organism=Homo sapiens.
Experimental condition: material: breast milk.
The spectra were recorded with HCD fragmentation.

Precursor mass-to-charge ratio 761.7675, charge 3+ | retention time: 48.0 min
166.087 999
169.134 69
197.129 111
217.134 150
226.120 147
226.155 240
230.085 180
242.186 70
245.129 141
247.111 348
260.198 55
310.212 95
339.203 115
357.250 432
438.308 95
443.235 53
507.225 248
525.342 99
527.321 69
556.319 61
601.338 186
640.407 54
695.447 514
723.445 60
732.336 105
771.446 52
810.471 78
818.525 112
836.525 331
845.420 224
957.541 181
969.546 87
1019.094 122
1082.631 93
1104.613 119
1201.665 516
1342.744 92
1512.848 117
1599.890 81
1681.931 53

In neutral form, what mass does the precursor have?
Result 2282.281 Da; calc: (m/z − 1.00728) × 3.

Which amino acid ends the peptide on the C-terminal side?
L/I (leucine or isoleucine).

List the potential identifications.
* VM(ox)PVLKSPTIPFFDPQIPKL | high, 99%

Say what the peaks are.
169.134	internal-PV-28
197.129	internal-PV
217.134	internal-PF-28
226.120	internal-PQ
226.155	internal-PK
242.186	y2-18
245.129	internal-PF
247.111	b2
260.198	y2
310.212	internal-PVL
339.203	internal-PQI
357.250	y3
438.308	internal-PVLK
443.235	b4
507.225	internal-PFFD
525.342	internal-PVLKS
556.319	b5
601.338	y10^2
695.447	y6
732.336	internal-PFFDPQ
771.446	b7
810.471	y7
957.541	y8
969.546	b9
1019.094	y18^2
1082.631	b10
1104.613	y9
1201.665	y10
1512.848	y13
1599.890	y14

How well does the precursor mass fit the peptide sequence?
Theory gives m/z 761.7656; the error is then +2.5 ppm.

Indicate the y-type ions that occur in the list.
y2, y3, y6, y7, y8, y9, y10, y13, y14 and y18.

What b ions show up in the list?
b2, b4, b5, b7, b9 and b10.